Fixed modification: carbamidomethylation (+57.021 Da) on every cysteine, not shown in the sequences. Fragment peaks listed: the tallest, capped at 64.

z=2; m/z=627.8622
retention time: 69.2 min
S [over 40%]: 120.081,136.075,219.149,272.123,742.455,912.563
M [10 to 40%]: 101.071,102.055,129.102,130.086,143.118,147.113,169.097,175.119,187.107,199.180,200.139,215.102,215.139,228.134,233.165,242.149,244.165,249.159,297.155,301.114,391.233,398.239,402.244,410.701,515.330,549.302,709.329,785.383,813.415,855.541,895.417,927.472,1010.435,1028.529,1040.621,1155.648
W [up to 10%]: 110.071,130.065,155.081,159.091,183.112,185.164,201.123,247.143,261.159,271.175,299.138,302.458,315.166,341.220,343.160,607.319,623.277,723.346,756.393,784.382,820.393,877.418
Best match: VDGAGINIINLR
How sure: 99%
Close rivals: none
Mods: none
Elemental formula: C54H95N17O17
Precursor mass error: +0.5 ppm
Explained intensity: 36%
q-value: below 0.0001
Protein: Small ribosomal subunit protein uS2 (100116902, A0A7M7H7K0)
Position in protein: 43-54
Precursor neutral mass: 1253.710 Da
Order not fixed by the main ion series: N7-I8, N10-L11
Explained peaks: 175.12 y1; 187.11 a2; 215.10 b2; 242.15 int(AGI); 271.18 y2-NH3; 272.12 b3; 301.11 int(DGAG); 315.17 a4; 341.22 int(INI); 343.16 b4; 398.24 int(GINI); 402.24 y3; 515.33 y4; 742.46 y6; 855.54 y7; 912.56 y8; 1040.62 y10; 1155.65 y11

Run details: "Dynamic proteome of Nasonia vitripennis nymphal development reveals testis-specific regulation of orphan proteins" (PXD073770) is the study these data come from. Species sampled: Nasonia vitripennis. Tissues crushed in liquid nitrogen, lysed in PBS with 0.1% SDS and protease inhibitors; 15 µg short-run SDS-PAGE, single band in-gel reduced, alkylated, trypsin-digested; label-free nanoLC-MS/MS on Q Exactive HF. Proteins were subjected to digestion with trypsin. MS/MS acquired on Q Exactive HF.